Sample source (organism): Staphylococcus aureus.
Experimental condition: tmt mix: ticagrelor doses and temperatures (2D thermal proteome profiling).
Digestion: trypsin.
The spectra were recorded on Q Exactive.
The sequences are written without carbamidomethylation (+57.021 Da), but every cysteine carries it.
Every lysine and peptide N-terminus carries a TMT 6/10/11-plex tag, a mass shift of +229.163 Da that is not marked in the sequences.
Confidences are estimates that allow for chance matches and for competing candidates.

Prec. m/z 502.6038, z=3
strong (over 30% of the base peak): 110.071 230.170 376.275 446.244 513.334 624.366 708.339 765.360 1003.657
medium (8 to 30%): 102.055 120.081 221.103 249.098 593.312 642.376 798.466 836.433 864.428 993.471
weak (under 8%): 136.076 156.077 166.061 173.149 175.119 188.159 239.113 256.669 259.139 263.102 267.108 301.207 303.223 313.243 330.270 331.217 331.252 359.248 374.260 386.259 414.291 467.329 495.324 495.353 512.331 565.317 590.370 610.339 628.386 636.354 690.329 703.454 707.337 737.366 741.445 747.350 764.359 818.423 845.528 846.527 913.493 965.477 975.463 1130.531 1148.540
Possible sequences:
1) TDFDGVEHK	high, 99%
Elemental formula: C61[13C]8H106N14[15N]2O21
Mass error: -2.1 ppm
Intensity explained: 84%
Bond coverage: 8 of 8
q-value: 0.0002
Organism: Staphylococcus aureus
Measured neutral mass: 1504.790 Da
Identified fragments: 513.334 (y2), 765.360 (b5), 376.275 (y1), 110.071 (immonium H), 708.339 (b4), 230.170 (cleaved tag), 446.244 (b2), 624.366 (y3-18), 642.376 (y3), 836.433 (a6), 864.428 (b6), 593.312 (b3), 102.055 (immonium E), 993.471 (b7), 120.081 (immonium F), 249.098 (internal-EH-18), 798.466 (y5), 267.108 (internal-EH), 495.324 (y2-18), 331.217 (b1), 965.477 (a7), 737.366 (a5), 565.317 (a3), 741.445 (y4), 913.493 (y6), 263.102 (internal-DF), 303.223 (a1), 690.329 (b4-18), 747.350 (b5-18), 359.248 (y1-17), 975.463 (b7-18), 239.113 (internal-EH-28), 1130.531 (b8)